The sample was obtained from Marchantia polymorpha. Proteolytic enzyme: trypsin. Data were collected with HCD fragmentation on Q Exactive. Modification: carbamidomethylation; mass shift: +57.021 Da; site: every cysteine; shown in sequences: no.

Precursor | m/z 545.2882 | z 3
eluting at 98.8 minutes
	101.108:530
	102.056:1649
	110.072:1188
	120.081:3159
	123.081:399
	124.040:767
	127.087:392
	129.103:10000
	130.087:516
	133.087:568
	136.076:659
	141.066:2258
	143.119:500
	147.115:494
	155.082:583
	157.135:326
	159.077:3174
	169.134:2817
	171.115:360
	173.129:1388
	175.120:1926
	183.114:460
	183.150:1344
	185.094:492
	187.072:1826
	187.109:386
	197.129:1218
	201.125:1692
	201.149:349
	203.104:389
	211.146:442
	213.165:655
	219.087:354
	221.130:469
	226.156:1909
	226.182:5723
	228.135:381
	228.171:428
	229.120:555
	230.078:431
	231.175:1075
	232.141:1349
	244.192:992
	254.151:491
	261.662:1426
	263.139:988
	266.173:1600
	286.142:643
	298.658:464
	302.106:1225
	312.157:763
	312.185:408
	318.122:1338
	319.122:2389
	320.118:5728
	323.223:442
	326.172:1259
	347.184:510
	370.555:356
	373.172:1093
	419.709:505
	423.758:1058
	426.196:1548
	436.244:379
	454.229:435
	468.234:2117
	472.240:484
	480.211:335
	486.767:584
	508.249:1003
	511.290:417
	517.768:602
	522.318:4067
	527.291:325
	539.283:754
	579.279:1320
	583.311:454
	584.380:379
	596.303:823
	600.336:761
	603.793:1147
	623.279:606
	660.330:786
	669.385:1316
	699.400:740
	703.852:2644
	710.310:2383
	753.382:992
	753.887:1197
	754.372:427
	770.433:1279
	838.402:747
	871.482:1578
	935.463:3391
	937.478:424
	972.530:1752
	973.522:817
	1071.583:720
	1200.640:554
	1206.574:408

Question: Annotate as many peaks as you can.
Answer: a1 at 101.11, Imm-E at 102.06, Imm-F at 120.08, y1 at 175.12, b2-NH3 at 211.15, b2 at 228.17, y2 at 232.14, internal-IGD at 286.14, internal-DVP at 312.16, internal-SIGD at 373.17, y7^2 at 419.71, y8^2 at 468.23, y4 at 508.25, y9^2 at 517.77, parent-H2O^3 at 539.28, b6-NH3 at 583.31, b6 at 600.34, y11^2 at 603.79, y5 at 623.28, y12^2 at 660.33, b7 at 699.40, y13^2 at 703.85, y6 at 710.31, y14^2 at 753.38, y14^2 isotope at 753.89, y7 at 838.40, y8 at 935.46, y11 at 1206.57

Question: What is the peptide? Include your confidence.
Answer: KVSIGDVPKSDFEGR (99%)

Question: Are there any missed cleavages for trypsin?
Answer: Cleavage was missed after K1 and K9, for a total of 2.

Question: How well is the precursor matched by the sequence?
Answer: A theoretical m/z of 545.2897 puts the error at -2.7 ppm.